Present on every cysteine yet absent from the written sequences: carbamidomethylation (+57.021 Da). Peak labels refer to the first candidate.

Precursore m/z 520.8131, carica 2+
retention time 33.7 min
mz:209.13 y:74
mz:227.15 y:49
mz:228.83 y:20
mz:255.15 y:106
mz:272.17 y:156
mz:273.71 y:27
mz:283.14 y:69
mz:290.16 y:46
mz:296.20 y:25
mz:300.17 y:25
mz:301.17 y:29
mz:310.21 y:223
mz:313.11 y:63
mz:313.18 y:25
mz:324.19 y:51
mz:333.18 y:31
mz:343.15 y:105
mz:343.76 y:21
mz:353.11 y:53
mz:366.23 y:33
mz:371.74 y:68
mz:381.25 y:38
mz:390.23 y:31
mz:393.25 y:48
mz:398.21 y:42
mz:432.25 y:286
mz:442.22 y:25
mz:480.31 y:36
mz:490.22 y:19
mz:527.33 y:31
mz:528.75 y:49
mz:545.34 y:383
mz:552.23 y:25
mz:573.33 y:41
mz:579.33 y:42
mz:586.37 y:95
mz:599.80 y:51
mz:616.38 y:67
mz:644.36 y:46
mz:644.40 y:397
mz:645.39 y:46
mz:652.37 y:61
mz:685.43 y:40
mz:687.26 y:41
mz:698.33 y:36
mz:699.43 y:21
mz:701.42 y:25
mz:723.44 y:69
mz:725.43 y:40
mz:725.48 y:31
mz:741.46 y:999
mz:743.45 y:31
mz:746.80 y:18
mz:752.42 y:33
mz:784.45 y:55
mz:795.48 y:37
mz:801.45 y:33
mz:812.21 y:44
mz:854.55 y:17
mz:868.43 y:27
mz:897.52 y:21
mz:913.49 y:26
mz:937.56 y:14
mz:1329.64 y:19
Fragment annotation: y3 333.18, y4 432.25, y5 545.34, y6 644.40, y7 741.46, y8 854.55, b2 300.17, y5-H2O 527.33, y7-H2O 723.44, a2 272.17, int. PVLVA 480.31
Match: WLPVLVASR (99%)
Molecular formula: C50H81N13O11
Error: -6.0 ppm
Intensity explained: 50%
From protein: Equilibrative nucleoside transporter 1 (Slc29a1, Q9JIM1)
Location: 360-368
Observed mass: 1039.612 Da

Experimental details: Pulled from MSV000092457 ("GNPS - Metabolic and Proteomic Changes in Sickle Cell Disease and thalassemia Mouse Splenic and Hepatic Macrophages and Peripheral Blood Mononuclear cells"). The sample was sourced from Mus musculus. Macrophages isolated from spleen and liver, plus peripheral blood mononuclear cells, from mice; metabolomic and proteomic LC-MS on a timsTOF Pro 2. Sample details: material: spleen macrophages; health: beta-thalassemia; genotype: Hbbth3/+ (heterozygous beta1/beta2 globin deletion). Digested with trypsin. Acquisition was done on timsTOF Pro 2.